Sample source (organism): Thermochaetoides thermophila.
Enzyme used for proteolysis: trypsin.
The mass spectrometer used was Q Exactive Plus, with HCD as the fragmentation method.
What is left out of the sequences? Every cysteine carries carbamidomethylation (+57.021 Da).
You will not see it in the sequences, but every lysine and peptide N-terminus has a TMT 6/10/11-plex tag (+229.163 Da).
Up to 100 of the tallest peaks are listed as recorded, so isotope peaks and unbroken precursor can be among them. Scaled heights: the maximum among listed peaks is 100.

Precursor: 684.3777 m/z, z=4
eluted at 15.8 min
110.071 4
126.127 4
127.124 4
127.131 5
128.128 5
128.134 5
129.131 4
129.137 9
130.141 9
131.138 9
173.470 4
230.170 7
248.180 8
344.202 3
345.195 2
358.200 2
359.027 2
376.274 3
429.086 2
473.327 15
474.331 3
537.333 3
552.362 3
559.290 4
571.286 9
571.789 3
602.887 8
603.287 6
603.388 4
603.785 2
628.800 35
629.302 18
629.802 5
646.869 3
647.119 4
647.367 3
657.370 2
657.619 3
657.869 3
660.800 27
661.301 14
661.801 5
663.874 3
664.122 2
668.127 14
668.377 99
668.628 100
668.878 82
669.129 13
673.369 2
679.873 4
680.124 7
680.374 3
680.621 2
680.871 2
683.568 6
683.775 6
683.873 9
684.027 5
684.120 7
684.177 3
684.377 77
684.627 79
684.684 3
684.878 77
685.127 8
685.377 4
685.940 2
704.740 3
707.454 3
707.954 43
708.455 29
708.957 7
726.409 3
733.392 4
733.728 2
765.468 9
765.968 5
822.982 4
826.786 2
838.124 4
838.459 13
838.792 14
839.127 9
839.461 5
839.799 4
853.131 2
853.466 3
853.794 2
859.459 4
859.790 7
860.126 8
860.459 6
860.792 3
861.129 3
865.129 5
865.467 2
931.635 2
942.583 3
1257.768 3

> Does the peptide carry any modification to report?
Yes: oxidation on M5.

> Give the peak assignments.
376.274 → y1 +K
473.327 → y2 +P
931.635 → y4 +TK
552.362 → y6++ +TA
602.887 → y7++ +T
707.954 → y9++ +PI
765.468 → y10++ +D
822.982 → y11++ +D
345.195 → b1 +D
559.290 → b3 +VD
358.200 → b4++ +R
603.287 → b8++
660.800 → b9++ +D
668.377 → parent-CH4SO++++
679.873 → parent-H2O++++
680.124 → parent-NH3++++
684.377 → parent++++
230.170 → intact tag
126.127 → reporter
127.124 → reporter
127.131 → reporter
128.128 → reporter
128.134 → reporter
129.131 → reporter
129.137 → reporter
130.141 → reporter
131.138 → reporter
474.331 → y2 M+1
603.388 → y7++ M+1
603.785 → b8++ M+1
661.301 → b9++ M+1
661.801 → b9++ M+2
668.628 → parent-CH4SO++++ M+1
668.878 → parent-CH4SO++++ M+2
669.129 → parent-CH4SO++++ M+3
680.374 → parent-NH3++++ M+1
680.621 → parent-NH3++++ M+2
680.871 → parent-NH3++++ M+3
684.627 → parent++++ M+1
684.878 → parent++++ M+2
685.127 → parent++++ M+3
708.455 → y9++ M+1
708.957 → y9++ M+2
765.968 → y10++ M+1

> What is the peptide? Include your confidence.
#1 DVDRM(ox)EVDDPITTATKPK - 99%

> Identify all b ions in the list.
b1, b3, b4, b8 and b9.

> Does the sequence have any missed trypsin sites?
1, located after R4.

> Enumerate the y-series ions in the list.
y1, y2, y4, y6, y7, y9, y10 and y11.

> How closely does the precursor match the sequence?
Expected m/z 684.3780; deviation -0.4 ppm.